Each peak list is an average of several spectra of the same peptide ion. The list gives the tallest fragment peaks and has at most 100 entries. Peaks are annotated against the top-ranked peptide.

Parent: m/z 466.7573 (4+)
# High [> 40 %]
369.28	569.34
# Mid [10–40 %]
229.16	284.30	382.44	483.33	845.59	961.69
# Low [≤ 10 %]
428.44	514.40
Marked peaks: y3 = 369.28, y7 or b15^2+ = 845.59
ID: EFLNTVVTDILHLHGR
Reliability: 0.60

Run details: Material from Zea mays was analysed. Fragmentation was done with HCD. Fragments were measured at unit resolution, so match them within 0.5 m/z.